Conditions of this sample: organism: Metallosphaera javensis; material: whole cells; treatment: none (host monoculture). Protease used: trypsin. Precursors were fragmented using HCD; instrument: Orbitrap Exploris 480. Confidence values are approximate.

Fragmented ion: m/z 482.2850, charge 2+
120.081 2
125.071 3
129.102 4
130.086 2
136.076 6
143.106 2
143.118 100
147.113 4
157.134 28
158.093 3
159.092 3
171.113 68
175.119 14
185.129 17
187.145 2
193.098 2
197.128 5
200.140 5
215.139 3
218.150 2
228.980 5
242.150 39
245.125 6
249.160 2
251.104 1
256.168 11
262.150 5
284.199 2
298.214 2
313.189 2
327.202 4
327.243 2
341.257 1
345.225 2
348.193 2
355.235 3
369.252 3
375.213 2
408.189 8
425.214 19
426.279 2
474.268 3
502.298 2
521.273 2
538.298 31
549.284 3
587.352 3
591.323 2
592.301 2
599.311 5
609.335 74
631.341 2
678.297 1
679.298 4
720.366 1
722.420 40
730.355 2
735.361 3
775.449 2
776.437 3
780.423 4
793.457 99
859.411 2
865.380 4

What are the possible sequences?
- AVALALYSR, 0.99

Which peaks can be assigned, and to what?
imm(Y): 136.076
a2: 143.118
internal AL-CO: 157.134
y1-NH3: 158.093
b2: 171.113
y1: 175.119
internal AL: 185.129
b3: 242.150
y2-NH3: 245.125
internal YS: 251.104
internal ALA: 256.168
y2: 262.150
internal VAL: 284.199
internal LAL: 298.214
internal ALY: 348.193
b4: 355.235
internal ALAL: 369.252
y3-NH3: 408.189
y3: 425.214
y4-NH3: 521.273
y4: 538.298
y5-H2O: 591.323
y5: 609.335
y6: 722.420
y7-H2O: 775.449
y7-NH3: 776.437
y7: 793.457

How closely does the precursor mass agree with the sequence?
The m/z calculates to 482.2847, so the error is +0.6 ppm.

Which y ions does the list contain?
y1, y2, y3, y4, y5, y6 and y7.

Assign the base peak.
At m/z 143.118: a2, corresponding to the first 2 residues (AV), charge 1+, minus CO.